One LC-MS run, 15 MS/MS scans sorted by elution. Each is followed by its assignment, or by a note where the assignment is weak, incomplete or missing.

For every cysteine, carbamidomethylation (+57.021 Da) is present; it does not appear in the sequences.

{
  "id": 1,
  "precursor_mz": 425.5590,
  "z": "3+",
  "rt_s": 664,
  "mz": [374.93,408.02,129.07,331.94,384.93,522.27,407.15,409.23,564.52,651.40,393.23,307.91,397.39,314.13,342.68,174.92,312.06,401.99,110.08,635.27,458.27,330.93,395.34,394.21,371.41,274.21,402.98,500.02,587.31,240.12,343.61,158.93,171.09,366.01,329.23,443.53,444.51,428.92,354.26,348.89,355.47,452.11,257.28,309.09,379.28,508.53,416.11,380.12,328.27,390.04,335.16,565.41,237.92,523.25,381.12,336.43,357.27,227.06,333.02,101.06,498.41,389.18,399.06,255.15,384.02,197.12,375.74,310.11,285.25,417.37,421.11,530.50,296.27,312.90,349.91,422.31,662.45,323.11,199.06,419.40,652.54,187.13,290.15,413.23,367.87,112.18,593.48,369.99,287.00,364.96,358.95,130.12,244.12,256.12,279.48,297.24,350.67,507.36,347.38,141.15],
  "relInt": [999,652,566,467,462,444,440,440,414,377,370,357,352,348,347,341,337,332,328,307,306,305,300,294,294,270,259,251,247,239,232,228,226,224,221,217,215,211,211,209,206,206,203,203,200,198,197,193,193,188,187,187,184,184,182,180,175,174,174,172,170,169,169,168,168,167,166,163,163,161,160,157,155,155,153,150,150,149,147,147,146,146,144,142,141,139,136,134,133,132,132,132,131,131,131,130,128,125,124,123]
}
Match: not identified

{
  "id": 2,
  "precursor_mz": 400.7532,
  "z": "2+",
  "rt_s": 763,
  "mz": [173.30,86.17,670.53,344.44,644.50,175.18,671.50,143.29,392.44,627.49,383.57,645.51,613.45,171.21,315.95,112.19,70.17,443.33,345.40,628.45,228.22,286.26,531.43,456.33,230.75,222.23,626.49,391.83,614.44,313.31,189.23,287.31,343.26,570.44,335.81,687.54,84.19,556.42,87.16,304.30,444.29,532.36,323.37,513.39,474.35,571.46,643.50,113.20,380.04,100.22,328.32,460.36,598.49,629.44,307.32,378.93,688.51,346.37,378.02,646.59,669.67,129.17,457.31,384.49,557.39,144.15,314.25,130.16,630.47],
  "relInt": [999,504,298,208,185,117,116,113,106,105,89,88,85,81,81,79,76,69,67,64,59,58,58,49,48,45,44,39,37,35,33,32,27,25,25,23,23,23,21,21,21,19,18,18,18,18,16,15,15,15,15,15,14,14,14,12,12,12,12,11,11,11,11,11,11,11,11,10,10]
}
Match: unidentified

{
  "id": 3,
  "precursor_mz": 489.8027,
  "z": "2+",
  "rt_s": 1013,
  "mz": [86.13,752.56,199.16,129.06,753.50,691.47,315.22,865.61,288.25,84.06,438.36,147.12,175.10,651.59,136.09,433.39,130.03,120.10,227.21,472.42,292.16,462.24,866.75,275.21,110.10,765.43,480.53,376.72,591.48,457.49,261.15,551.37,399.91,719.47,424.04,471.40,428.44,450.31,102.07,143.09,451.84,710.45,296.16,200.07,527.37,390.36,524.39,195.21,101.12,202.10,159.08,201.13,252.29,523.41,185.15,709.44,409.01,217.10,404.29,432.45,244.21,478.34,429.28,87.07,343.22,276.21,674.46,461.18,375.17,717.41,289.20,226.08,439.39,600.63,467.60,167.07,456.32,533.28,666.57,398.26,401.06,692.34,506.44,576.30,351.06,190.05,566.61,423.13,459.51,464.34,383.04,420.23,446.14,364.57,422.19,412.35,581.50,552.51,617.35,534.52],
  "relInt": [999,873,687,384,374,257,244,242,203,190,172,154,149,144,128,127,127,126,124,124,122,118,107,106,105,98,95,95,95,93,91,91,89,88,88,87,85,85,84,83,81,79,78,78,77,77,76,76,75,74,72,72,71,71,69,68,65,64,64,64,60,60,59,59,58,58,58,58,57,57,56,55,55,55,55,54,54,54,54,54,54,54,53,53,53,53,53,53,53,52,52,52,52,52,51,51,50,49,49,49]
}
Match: IISNIYKK
How sure: strong, 90%
Peak annotations: 147.12 is y1; 275.21 is y2; 438.36 is y3; 551.37 is y4; 752.56 is y6; 865.61 is y7; 433.39 is y7 2+; 227.21 is b2; 428.44 is b4; 129.06 is y1-H2O; 296.16 is b3-H2O; 523.41 is b5-H2O; 524.39 is b5-NH3; 199.16 is a2; 136.09 is imm Y; 439.39 is y3 isotope; 753.50 is y6 isotope; 866.75 is y7 isotope

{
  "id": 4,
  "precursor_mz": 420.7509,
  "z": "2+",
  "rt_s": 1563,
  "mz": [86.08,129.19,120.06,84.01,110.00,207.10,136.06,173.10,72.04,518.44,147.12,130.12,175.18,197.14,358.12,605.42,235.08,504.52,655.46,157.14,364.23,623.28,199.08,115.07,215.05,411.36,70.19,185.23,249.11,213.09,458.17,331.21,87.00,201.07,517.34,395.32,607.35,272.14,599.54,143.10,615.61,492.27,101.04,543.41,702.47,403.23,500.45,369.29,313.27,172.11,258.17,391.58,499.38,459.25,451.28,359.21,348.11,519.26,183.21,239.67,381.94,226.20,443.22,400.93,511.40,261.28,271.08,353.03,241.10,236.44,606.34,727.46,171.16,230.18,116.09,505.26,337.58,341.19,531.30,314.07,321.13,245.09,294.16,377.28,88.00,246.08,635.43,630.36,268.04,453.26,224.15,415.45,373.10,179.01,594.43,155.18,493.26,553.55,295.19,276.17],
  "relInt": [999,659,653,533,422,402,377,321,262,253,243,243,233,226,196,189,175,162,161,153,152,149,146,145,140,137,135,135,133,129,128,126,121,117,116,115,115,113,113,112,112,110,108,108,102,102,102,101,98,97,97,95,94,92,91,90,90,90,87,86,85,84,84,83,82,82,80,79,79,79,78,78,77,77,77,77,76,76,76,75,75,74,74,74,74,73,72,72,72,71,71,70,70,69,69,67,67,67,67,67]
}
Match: none found

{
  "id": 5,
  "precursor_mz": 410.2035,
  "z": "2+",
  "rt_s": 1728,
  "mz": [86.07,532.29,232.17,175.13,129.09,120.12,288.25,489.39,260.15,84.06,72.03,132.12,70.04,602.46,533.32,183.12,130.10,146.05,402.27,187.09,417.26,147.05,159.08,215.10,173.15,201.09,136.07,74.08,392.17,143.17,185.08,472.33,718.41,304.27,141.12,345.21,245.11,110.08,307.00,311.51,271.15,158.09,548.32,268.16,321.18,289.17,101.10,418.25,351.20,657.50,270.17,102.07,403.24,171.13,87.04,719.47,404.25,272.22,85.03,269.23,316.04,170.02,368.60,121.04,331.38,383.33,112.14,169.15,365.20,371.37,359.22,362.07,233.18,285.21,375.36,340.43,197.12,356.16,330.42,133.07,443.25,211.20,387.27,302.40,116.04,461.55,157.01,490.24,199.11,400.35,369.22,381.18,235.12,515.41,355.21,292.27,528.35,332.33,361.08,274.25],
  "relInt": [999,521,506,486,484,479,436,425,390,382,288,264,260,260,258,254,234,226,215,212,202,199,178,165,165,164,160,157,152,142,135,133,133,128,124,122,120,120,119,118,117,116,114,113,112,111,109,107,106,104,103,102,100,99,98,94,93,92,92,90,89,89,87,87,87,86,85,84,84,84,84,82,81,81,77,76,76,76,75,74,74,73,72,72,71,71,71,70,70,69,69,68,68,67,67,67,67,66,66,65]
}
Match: unidentified

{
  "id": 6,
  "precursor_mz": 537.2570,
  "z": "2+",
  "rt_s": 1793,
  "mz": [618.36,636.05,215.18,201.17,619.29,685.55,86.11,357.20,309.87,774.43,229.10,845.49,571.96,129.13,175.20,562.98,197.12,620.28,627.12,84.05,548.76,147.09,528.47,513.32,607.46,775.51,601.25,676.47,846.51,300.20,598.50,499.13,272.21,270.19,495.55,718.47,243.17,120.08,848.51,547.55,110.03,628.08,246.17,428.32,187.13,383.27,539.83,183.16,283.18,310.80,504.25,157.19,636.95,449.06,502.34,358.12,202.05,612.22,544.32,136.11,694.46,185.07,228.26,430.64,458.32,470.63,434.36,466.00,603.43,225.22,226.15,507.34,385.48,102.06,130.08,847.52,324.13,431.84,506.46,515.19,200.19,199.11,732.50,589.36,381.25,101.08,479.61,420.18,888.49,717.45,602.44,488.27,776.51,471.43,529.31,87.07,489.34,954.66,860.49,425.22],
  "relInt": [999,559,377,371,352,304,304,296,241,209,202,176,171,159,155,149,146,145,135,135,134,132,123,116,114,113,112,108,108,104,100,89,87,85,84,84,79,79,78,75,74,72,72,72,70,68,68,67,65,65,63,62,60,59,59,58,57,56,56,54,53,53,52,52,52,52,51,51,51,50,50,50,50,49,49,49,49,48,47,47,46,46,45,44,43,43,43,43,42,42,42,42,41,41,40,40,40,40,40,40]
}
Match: DLAGVPGCER
How sure: strong, 85%
Peak annotations: 175.20 is y1; 618.36 is y5; 309.87 is y5 2+; 717.45 is y6; 774.43 is y7; 845.49 is y8; 229.10 is b2; 300.20 is b3; 357.20 is b4; 157.19 is y1-H2O; 504.25 is y4-NH3; 201.17 is a2; 272.21 is a3; 428.32 is a5; 528.47 is precursor-H2O 2+; 86.11 is imm L/I; 358.12 is b4 isotope; 619.29 is y5 isotope; 775.51 is y7 isotope; 846.51 is y8 isotope

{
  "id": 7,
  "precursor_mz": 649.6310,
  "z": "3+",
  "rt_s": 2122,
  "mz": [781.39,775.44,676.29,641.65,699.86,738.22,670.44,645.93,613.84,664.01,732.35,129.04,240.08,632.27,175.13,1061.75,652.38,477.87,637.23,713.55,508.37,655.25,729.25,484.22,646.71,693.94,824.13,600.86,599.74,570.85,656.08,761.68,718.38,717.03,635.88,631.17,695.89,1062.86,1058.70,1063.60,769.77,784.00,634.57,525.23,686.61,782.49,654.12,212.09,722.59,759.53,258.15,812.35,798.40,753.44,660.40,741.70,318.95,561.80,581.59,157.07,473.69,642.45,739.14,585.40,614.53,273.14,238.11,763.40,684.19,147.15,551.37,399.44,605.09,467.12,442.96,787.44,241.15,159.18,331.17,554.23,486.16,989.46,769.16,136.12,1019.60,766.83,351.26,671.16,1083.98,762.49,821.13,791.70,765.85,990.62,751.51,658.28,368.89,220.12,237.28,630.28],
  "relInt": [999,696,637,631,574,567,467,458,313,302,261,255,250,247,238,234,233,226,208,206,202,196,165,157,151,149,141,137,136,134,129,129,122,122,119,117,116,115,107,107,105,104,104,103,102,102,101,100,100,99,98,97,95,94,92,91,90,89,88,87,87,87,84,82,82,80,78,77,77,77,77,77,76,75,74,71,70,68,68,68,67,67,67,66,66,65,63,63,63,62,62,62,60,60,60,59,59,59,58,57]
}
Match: not identified

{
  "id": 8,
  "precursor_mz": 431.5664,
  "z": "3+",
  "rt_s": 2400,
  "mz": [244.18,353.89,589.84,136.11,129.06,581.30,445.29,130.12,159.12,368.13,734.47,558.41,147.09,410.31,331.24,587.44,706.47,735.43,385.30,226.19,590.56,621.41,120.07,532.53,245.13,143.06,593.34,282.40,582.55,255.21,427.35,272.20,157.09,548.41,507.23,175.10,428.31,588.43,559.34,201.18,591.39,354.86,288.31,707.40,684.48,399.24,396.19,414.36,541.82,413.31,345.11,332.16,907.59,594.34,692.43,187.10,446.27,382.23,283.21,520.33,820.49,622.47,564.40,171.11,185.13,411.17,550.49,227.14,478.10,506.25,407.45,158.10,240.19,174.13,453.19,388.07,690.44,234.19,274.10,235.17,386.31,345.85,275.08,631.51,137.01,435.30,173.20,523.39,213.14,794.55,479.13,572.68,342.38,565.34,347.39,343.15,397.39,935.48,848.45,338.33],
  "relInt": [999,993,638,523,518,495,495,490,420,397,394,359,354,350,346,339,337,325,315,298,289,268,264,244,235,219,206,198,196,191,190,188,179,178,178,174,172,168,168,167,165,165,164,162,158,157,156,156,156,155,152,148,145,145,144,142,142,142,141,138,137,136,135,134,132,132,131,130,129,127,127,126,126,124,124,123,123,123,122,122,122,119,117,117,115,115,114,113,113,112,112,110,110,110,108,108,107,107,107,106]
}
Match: unidentified

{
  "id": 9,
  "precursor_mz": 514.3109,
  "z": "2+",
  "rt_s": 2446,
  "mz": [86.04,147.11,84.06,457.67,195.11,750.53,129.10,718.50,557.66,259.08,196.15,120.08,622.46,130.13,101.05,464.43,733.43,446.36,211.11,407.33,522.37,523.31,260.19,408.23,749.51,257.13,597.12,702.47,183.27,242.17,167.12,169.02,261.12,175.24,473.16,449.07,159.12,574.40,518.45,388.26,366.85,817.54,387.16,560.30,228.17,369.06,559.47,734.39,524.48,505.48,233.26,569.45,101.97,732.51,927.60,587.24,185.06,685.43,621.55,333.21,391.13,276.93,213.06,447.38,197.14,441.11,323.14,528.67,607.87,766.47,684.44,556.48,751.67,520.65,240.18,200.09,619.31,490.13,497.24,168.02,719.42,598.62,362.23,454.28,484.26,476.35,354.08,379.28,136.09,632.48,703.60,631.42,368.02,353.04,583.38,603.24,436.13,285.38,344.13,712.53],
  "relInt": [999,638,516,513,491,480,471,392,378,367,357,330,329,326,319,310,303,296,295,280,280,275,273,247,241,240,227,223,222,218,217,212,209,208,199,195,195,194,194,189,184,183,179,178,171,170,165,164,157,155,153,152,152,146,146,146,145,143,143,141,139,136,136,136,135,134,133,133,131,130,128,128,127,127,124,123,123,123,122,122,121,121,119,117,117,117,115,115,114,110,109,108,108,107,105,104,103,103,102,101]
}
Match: LPVSLAATAGK
How sure: strong, 95%
Peak annotations: 147.11 is y1; 518.45 is y6; 631.42 is y7; 718.50 is y8; 817.54 is y9; 457.67 is y10 2+; 211.11 is b2; 129.10 is y1-H2O; 257.13 is y3-H2O; 379.28 is b4-H2O; 183.27 is a2; 505.48 is precursor-H2O 2+; 719.42 is y8 isotope

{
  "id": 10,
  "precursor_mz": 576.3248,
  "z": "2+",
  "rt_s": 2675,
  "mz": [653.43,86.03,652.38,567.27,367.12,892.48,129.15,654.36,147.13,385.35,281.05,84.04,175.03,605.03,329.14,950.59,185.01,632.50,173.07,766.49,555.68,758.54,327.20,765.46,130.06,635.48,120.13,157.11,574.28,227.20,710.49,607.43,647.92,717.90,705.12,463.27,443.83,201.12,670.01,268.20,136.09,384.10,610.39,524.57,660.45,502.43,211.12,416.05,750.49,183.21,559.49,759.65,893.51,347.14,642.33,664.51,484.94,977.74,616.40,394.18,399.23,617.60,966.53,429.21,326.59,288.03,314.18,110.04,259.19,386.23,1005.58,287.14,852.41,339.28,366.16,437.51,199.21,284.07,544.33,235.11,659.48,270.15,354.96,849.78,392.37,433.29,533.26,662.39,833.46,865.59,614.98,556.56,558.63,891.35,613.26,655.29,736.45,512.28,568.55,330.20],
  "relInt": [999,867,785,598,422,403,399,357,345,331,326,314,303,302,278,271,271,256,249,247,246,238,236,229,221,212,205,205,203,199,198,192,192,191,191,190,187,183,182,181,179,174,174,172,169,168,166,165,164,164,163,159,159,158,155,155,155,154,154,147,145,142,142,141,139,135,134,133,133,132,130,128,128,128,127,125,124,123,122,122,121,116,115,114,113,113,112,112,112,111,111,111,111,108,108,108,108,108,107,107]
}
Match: no confident match

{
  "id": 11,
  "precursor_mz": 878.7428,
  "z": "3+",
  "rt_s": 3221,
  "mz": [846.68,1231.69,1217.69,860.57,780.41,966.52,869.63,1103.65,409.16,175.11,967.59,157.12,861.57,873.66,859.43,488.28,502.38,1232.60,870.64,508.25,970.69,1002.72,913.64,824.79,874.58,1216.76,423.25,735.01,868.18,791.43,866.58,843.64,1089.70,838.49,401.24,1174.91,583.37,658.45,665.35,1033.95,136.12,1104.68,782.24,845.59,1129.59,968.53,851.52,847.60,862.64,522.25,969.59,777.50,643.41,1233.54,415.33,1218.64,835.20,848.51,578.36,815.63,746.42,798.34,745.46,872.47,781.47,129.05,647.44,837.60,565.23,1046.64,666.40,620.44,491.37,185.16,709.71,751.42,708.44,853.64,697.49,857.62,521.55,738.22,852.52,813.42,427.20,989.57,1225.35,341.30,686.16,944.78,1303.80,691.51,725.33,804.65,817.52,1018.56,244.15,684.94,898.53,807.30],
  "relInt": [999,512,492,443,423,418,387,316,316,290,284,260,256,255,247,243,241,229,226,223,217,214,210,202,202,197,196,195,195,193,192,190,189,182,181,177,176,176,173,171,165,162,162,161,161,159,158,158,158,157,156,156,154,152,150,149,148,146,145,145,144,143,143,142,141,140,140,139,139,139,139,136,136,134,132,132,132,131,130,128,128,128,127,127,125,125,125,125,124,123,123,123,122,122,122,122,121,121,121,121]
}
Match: AISGLGQHYTDSTSSYSVDSSGLSSK
How sure: moderate, 75%
Peak annotations: 491.37 is y5; 578.36 is y6; 665.35 is y7; 780.41 is y8; 966.52 is y10; 1129.59 is y11; 185.16 is b2; 835.20 is b16 2+; 869.63 is b17-H2O 2+; 157.12 is a2; 244.15 is a3; 746.42 is y15 2+ or b8-H2O; 1216.76 is y12 or y24-H2O 2+; 136.12 is imm Y; 781.47 is y8 isotope; 967.59 is y10 isotope

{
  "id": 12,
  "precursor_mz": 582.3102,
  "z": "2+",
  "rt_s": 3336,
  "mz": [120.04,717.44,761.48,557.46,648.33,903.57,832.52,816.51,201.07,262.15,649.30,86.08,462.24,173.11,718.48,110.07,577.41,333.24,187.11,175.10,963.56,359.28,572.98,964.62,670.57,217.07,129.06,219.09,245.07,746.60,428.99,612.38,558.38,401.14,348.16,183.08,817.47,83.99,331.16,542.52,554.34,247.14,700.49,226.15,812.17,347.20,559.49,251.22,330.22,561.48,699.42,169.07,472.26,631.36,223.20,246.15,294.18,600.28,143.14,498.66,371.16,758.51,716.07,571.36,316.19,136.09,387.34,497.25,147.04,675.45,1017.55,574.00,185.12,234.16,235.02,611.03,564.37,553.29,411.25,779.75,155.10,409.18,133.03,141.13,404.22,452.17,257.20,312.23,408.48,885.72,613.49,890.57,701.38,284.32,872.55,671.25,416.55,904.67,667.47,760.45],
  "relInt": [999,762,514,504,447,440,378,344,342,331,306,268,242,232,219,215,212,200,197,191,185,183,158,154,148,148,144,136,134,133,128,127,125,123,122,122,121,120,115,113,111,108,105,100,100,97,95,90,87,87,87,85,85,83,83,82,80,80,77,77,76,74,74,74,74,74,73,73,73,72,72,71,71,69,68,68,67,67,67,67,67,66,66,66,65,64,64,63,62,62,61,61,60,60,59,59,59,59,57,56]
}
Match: EAFVCPLTVK
How sure: strong, 95%
Peak annotations: 147.04 is y1; 347.20 is y3; 557.46 is y5; 717.44 is y6; 359.28 is y6 2+; 816.51 is y7; 963.56 is y8; 201.07 is b2; 348.16 is b3; 129.06 is y1-H2O; 699.42 is y6-H2O; 183.08 is b2-H2O; 173.11 is a2; 330.22 is b3-H2O or y3-NH3; 86.08 is imm L/I; 120.04 is imm F; 558.38 is y5 isotope; 718.48 is y6 isotope

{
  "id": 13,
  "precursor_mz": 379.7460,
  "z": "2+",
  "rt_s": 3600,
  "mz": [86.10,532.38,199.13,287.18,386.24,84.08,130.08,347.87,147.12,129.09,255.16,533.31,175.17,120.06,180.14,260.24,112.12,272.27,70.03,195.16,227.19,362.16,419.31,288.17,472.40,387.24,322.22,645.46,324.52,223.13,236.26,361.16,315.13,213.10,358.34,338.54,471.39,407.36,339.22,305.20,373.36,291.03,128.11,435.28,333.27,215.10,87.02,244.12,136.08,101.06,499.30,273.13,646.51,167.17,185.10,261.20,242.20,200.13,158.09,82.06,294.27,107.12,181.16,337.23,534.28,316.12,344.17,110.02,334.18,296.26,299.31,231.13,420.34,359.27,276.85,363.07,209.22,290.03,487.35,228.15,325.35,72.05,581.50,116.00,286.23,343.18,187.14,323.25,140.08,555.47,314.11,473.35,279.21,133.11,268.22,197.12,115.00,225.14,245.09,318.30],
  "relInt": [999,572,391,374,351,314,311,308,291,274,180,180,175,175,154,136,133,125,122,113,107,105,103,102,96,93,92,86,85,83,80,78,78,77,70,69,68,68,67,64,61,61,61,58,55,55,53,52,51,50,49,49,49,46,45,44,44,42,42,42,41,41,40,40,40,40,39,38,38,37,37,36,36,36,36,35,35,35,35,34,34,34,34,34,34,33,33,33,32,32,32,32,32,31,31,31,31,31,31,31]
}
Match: unassigned

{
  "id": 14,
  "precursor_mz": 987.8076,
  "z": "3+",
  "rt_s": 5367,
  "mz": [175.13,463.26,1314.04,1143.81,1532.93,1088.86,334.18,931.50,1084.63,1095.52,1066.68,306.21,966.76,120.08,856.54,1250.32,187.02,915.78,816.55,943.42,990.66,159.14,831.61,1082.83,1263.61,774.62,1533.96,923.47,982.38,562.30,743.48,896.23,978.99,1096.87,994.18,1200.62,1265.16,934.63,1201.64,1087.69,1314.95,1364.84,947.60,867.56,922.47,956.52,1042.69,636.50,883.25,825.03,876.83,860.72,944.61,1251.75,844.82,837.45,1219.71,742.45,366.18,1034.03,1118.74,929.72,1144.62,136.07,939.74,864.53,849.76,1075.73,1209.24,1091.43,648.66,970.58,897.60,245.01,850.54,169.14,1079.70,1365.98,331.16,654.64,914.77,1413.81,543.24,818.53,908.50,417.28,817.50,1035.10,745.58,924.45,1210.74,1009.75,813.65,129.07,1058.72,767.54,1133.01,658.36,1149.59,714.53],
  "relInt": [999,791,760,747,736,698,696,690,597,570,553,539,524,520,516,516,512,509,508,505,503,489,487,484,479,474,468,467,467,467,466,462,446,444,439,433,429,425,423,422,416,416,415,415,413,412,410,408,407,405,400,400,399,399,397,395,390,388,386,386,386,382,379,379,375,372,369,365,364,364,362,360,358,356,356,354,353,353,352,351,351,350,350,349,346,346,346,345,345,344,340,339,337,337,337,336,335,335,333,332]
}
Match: unidentified

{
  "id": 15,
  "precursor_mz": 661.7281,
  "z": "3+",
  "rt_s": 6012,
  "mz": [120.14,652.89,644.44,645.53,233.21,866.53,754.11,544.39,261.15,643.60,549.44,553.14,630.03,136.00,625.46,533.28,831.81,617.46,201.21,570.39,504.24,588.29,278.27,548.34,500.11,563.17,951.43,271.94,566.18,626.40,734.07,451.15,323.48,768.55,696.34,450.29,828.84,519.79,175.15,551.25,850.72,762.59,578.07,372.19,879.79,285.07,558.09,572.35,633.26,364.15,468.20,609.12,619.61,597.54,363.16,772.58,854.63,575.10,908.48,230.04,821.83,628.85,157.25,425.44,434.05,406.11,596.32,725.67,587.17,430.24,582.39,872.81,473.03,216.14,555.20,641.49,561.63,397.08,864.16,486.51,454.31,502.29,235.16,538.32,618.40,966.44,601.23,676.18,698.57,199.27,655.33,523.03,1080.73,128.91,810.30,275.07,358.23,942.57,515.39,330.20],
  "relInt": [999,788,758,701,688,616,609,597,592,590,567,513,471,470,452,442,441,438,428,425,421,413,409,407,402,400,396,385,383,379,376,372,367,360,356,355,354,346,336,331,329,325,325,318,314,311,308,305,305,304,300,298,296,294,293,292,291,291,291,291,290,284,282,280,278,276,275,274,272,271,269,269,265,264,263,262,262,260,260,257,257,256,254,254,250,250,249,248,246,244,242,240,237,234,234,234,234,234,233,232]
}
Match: not identified

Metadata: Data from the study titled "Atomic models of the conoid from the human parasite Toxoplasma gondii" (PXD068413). Sample organism: Toxoplasma gondii. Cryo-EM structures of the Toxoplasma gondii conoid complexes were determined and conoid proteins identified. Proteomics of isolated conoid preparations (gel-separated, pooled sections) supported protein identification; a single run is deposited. Proteins were digested with trypsin. The measurements were made on Orbitrap Eclipse. The fragment scans are low resolution (about ±0.5 m/z).